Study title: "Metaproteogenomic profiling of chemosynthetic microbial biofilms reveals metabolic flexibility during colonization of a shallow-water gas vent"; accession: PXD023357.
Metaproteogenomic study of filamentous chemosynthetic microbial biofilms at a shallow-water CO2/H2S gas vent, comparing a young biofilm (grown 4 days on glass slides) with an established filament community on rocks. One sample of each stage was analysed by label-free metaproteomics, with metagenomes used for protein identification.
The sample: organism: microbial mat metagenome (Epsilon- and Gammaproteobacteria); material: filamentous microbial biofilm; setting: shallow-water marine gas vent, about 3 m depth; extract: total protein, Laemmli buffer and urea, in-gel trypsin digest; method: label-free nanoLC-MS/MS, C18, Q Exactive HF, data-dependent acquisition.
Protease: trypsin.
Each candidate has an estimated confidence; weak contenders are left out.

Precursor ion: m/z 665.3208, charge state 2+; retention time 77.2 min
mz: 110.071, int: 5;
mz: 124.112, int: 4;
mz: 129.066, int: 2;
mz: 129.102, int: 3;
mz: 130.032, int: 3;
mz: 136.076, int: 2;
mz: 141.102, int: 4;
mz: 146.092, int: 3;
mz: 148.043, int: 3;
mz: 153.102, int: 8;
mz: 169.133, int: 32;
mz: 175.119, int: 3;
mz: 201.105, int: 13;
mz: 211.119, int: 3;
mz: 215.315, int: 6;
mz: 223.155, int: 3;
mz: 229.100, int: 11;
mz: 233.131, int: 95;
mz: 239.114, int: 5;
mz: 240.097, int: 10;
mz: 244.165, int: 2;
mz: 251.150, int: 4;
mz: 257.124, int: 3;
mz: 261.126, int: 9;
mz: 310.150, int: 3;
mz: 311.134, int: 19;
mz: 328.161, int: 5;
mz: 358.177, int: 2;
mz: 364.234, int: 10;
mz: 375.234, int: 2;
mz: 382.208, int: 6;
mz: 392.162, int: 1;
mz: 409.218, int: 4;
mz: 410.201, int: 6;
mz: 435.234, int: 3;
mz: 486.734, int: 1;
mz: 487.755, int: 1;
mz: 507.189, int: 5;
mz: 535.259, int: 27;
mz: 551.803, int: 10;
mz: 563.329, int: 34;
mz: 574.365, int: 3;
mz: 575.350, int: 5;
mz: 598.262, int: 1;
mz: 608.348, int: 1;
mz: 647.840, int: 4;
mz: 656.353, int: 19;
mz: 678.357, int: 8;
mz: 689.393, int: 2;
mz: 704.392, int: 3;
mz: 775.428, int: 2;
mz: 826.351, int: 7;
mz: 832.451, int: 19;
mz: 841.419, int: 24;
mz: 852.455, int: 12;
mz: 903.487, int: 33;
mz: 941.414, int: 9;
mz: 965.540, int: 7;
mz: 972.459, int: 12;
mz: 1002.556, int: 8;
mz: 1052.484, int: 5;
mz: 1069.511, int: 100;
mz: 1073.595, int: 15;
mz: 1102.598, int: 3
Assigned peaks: y_2 = 244.165 | y_4 = 563.329 | y_5 = 678.357 | y_6 = 841.419 | y_7 = 972.459 | y_7 2+ = 486.734 | y_8 = 1069.511 | y_8 2+ = 535.259 | b_2 = 261.126 | b_3 = 358.177 | y_1-H2O = 129.102 | y_8-NH3 = 1052.484 | a_2 = 233.131 | internal-PM-CO = 201.105 | internal-PM = 229.100 | internal-PMY = 392.162 | internal-PMYD = 507.189 | internal-YDYR = 598.262 | internal-PMYDYR = 826.351 | immonium Y = 136.076
Proposed peptide: M[Oxidation]IPMYDYRPK
Estimated confidence: secure, 99%
Alternatives: none
Modified residues: oxidation on M1 | Theoretical neutral mass: 1328.6257 Da | Precursor mass error: +1.0 ppm | Explained intensity: 53% | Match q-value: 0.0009 | Measured neutral mass: 1328.627 Da